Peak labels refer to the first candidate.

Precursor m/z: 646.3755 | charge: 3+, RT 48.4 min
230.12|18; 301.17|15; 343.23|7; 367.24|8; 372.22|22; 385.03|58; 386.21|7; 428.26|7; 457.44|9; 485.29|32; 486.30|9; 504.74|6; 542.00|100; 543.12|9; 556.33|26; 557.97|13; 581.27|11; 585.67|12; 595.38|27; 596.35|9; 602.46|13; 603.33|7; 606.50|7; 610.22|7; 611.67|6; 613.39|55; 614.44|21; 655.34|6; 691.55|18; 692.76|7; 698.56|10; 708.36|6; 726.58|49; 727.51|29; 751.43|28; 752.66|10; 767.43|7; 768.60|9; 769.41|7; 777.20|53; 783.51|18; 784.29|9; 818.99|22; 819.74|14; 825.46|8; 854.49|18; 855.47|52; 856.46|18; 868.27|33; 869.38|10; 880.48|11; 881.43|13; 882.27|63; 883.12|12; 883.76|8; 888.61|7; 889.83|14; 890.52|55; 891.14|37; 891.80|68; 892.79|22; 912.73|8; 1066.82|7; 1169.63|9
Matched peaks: y10 2+ (542.00) | b16 2+ (882.27) | y3 or y7 2+ (385.03) | b5 (613.39) | b14 2+ (777.20) | b7 (855.47) | b6 or y14 2+ (726.58) | b3 (485.29) | y7-NH3 (751.43) | b5-H2O (595.38) | b4 (556.33) | y16 2+ (818.99) | b2 (372.22) | b5 M+1 (614.44) | b7 M+1 (856.46) | y15 2+ (783.51) | y13 2+ (691.55) | b1 (301.17) | y8-NH3 (880.48) | y5-NH3 (581.27) | b5-H2O M+1 (596.35) | b10 (1169.63) | b3 M+1 (486.30) | y3-H2O (367.24) | b15 2+ (825.46) | y11 2+ (606.50) | b7 2+ (428.26) | b6-H2O (708.36) | y6 (655.34)
Match: (tmt)-AAIAGLEGQELGGRPLR
Match probability: 99%
Explained intensity: 59%; Bonds covered: 12 of 16; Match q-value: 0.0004; Species: Pelagomonas calceolata; Order not shown by the fragments: G8-E10, G12-R14

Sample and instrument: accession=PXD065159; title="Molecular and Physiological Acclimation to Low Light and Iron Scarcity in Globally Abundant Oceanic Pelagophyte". The sample was taken from Pelagomonas calceolata. Recorded for this sample: strain: CCMP1756; material: cells; medium: Aquil synthetic seawater; mixed conditions: iron replete, deplete and resupply at high and low light, day and night, plus pooled reference; fraction: 9. Proteins were digested with trypsin. For these measurements the instrument was LTQ Orbitrap Velos and fragmentation was done by CID. The fragment scans are low resolution (about ±0.5 m/z).